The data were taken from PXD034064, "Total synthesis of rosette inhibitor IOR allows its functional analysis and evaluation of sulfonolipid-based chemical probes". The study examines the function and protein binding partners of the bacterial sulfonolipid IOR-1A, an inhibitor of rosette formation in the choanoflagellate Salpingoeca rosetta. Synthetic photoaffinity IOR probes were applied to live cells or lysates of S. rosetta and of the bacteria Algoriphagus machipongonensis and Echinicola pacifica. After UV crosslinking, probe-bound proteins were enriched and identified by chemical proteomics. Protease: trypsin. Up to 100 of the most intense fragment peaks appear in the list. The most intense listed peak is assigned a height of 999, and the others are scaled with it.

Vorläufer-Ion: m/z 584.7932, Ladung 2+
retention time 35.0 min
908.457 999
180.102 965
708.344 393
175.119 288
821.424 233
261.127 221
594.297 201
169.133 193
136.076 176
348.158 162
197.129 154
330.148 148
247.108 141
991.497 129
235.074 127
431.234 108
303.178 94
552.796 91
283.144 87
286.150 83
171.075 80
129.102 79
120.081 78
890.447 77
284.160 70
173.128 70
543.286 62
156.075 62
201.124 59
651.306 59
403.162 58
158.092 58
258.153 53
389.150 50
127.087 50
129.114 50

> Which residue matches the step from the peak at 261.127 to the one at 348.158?
For a gap of 87.031, the match is serine (S), with residue mass 87.032.

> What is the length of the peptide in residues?
Length: 9 residues.

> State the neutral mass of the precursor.
1167.572 Da, where the mass equals 2 times (m/z − 1.00728).

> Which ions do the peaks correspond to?
175.119: y1; 303.178: y2; 431.234: y3; 594.297: y4; 708.344: y5; 821.424: y6; 908.457: y7; 261.127: b2; 348.158: b3; 158.092: y1-NH3; 286.150: y2-NH3; 890.447: y7-H2O; 991.497: y8-CH4SO; 197.129: b2-CH4SO; 284.160: b3-CH4SO; 330.148: b3-H2O; 552.796: precursor-CH4SO 2+; 173.128: SL-CO internal; 201.124: SL internal; 235.074: M(ox)S internal; 129.114: R immonium; 136.076: Y immonium

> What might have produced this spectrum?
LM(ox)SLNYQQR
Confidence: confident

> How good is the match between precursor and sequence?
The theoretical m/z is 584.7926, which gives an error of +1.0 ppm.

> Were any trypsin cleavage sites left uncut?
No.

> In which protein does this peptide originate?
Guanylate cyclase (PTSG_05045, F2U9D1, Salpingoeca rosetta), residues 242 to 250; number of other genes with the same peptide: 1.